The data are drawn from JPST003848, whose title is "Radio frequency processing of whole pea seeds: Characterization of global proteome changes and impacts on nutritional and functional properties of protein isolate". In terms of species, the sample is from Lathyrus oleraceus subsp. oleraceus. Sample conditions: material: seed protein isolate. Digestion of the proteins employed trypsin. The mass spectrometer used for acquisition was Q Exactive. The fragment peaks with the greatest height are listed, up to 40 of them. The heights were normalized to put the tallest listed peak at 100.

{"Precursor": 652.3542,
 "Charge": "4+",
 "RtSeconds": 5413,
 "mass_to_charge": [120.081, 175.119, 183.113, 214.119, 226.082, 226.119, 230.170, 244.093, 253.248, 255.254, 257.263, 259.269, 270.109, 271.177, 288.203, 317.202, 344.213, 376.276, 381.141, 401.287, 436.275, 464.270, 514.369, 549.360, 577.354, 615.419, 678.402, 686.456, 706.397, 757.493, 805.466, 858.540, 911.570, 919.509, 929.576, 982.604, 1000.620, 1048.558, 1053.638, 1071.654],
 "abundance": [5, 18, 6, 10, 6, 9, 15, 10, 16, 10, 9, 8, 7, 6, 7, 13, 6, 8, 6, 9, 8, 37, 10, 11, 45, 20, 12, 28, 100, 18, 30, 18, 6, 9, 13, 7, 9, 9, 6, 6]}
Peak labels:
y1+ +R 175.12
y2+ +L 288.20
y3+ +L 401.29
y4+ +I 514.37
y5+ +T 615.42
y6+ +A 686.46
y7+ +A 757.49
y8+ +T 858.54
y9+ +A 929.58
y10+ +A 1000.62
y11+ +A 1071.65
b1+ +[+229.1629]-S 317.20
b2+ +F 464.27
b3+ +I 577.35
b4+ +E 706.40
b5+ +V 805.47
b6+ +N 919.51
b7+ +E 1048.56
y2-NH3+ 271.18
y9-H2O+ 911.57
y10-H2O+ 982.60
y11-H2O+ 1053.64
a2+ 436.28
a3+ 549.36
a4+ 678.40
internal-VN 214.12
internal-NE-H2O 226.08
internal-NE 244.09
imm F 120.08
cleaved tag 230.17
ID: [+229.1629]-SFIEVNEEGTEAAAATAATILLR
Probability correct: 99%
Modified residues: a TMT 6/10/11-plex tag on the N-terminus | Molecular formula: C111[13C]4H189N28[15N]O39 | Calculated monoisotopic mass: 2605.3802 Da | Explained intensity: 86% | Bonds covered: 18 of 22 | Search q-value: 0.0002 | Protein's organism: Pisum sativum | Order not fixed by the main ion series: E8-A12